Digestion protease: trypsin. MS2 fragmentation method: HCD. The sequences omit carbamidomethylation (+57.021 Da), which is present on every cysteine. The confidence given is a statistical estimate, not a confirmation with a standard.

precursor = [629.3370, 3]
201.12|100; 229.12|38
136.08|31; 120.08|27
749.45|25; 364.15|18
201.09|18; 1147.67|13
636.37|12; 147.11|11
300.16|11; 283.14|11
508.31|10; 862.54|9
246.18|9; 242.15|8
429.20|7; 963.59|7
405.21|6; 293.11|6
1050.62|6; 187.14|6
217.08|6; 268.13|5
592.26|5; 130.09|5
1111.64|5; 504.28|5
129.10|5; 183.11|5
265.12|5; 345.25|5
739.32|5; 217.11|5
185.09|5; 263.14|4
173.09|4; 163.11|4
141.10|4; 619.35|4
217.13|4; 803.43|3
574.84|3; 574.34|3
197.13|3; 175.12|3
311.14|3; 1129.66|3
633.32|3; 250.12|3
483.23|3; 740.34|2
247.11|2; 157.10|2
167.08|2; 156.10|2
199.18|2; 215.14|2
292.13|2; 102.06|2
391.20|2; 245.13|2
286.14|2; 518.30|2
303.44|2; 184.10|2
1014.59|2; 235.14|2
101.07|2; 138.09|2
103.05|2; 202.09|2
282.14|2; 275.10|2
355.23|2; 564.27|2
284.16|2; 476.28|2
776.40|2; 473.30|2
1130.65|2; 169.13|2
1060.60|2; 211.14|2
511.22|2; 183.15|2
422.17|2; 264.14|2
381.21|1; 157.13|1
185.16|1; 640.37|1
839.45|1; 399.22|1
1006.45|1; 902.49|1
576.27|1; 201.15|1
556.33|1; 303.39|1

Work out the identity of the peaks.
101.07 imm Q; 102.06 imm E; 120.08 imm F; 129.10 y1-H2O; 130.09 y1-NH3; 136.08 imm Y; 147.11 y1; 157.10 int. PS-CO; 167.08 int. PS-H2O; 185.09 int. PS; 187.14 int. TI-CO; 197.13 int. TI-H2O; 201.12 a2; 215.14 int. TI; 217.13 int. FP-CO; 229.12 b2; 235.14 int. YV-CO; 242.15 int. LQ; 245.13 int. FP; 246.18 y2; 263.14 int. YV; 264.14 int. QY-CO; 265.12 int. EY-CO; 268.13 int. PST-H2O; 275.10 int. EY-H2O; 282.14 b3-H2O; 283.14 int. YF-CO; 286.14 int. PST; 292.13 int. QY; 293.11 int. EY; 300.16 b3; 311.14 int. YF; 345.25 y3; 355.23 int. ILQ; 364.15 int. AEY; 391.20 int. QYV; 399.22 int. PSTI; 405.21 int. LQY; 429.20 b4; 473.30 y8-H2O²⁺; 504.28 int. LQYV; 508.31 y4; 511.22 int. AEYF; 518.30 int. ILQY; 574.34 y10²⁺; 574.84 y10²⁺ isotope; 592.26 b5; 619.35 y5-NH3; 636.37 y5; 640.37 int. PSTILQ; 739.32 b6; 749.45 y6; 862.54 y7; 963.59 y8; 1006.45 b9-H2O; 1050.62 y9; 1129.66 y10-H2O; 1130.65 y10-NH3; 1147.67 y10

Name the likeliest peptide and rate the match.
  DLAEYFPSTILQYVVK: 99%

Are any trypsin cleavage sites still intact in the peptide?
The peptide contains none.

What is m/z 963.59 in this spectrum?
m/z 963.59 is assigned as y8, that is, the last 8 residues (TILQYVVK), charge 1+.

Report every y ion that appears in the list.
y1, y2, y3, y4, y5, y6, y7, y8, y9 and y10.

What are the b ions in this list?
b2, b3, b4, b5 and b6.